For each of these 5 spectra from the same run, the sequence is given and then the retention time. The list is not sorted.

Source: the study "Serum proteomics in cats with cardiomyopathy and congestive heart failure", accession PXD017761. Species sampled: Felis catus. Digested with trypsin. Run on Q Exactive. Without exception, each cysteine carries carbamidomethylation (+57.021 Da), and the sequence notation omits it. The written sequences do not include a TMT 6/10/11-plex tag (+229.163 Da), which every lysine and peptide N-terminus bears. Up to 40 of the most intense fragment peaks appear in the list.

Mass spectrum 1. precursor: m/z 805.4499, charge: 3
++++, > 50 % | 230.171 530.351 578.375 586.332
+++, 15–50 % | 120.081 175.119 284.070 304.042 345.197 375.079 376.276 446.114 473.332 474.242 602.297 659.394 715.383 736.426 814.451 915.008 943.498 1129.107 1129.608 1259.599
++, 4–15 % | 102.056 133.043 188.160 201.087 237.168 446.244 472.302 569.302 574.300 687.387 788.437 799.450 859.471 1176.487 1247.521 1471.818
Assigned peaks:
ion	m/z
y_1	175.119
y_6	586.332
y_7^2+	472.302
y_9^2+	578.375
y_13^2+	736.426
b_1	345.197
b_2	474.242
b_3	602.297
b_4	715.383
b_5	814.451
b_6	943.498
b_10	1259.599
b_13^2+	915.008
y_6-NH3	569.302
a_2	446.244
a_3	574.300
a_4	687.387
prec-H2O^3+	799.450
immonium E	102.056
cleaved tag	230.171
Best hit: DEQLVESGGDLVKPGGSLR
Confidence in the match: 99%
Alternative assignments: none close
RT (min): 71.9

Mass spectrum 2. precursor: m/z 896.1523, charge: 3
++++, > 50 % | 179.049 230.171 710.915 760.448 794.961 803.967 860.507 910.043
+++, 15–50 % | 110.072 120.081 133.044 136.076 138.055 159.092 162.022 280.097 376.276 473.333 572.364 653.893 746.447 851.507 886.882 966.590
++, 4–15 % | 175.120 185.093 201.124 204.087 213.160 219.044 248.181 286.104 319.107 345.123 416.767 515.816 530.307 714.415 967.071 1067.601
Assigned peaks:
ion	m/z
y_1	179.049
y_2	280.097
b_4^2+	416.767
b_6^2+	515.816
b_7^2+	572.364
b_8^2+	653.893
b_9^2+	710.915
b_10^2+	760.448
b_11^2+	803.967
b_12^2+	860.507
b_13^2+	910.043
b_14^2+	966.590
b_16^2+	1067.601
b_11-H2O^2+	794.961
b_12-H2O^2+	851.507
SL internal	201.124
LV internal	213.160
immonium C(cam)	133.044
immonium Y	136.076
cleaved tag	230.171
Best hit: STGKPTLYNVSLVLSDTATTC
Confidence in the match: 99%
Alternative assignments: none close
RT (min): 92.2

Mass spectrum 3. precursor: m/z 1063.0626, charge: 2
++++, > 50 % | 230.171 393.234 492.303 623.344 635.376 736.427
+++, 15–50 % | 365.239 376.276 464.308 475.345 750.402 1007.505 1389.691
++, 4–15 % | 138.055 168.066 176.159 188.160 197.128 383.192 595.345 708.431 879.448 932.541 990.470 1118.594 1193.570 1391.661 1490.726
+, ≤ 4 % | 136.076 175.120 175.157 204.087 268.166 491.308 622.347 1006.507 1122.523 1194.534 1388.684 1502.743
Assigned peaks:
ion	m/z
y_1	376.276
y_2	475.345
y_3	635.376
y_4	750.402
y_5	879.448
y_6	1007.505
y_7	1122.523
y_8	1193.570
y_10	1389.691
b_1	393.234
b_2	492.303
b_3	623.344
b_4	736.427
b_6	932.541
y_6-NH3	990.470
a_1	365.239
a_2	464.308
a_3	595.345
a_4	708.431
PV internal	197.128
PVA internal	268.166
PVAD internal	383.192
immonium Y	136.076
cleaved tag	230.171
Best hit: YVMLPVADQEN[Deamidated]CVK
Confidence in the match: 99%
Alternative assignments: none close
RT (min): 84.2

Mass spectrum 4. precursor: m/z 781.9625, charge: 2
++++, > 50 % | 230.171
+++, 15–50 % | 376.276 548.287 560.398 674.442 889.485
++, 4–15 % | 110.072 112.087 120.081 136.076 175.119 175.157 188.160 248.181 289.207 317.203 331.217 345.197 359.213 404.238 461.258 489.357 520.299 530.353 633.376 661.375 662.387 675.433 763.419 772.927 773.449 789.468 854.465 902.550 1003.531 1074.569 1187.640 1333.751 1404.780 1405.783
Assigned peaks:
ion	m/z
y_1	376.276
y_2	489.357
y_3	560.398
y_4	674.442
y_5	789.468
y_6	902.550
b_1	317.203
b_2	404.238
b_3	461.258
b_4	548.287
b_5	661.375
b_7	889.485
b_8	1003.531
b_9	1074.569
b_10	1187.640
a_1	289.207
a_5	633.376
prec-NH3^2+	773.449
cleaved tag	230.171
Best hit: SSGSLLN[Deamidated]NAIK
Confidence in the match: 98%
Alternative assignments: none close
RT (min): 73.1

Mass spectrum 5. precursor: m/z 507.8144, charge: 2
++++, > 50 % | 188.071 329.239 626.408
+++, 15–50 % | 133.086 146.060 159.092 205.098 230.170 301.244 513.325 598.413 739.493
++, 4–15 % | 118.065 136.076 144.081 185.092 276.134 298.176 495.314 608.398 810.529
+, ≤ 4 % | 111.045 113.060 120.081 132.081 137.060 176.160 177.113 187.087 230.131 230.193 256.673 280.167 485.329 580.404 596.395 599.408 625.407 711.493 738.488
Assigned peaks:
ion	m/z
y_1	205.098
y_2	276.134
b_1	329.239
b_3	513.325
b_4	626.408
b_5	739.493
b_6	810.529
y_1-H2O	187.087
b_3-H2O	495.314
b_4-H2O	608.398
a_1	301.244
a_3	485.329
a_4	598.413
a_5	711.493
PS internal	185.092
PSI-H2O internal	280.167
PSI internal	298.176
immonium W	159.092
cleaved tag	230.170
Best hit: VPSILAW
Confidence in the match: 98%
Alternative assignments: none close
RT (min): 107.8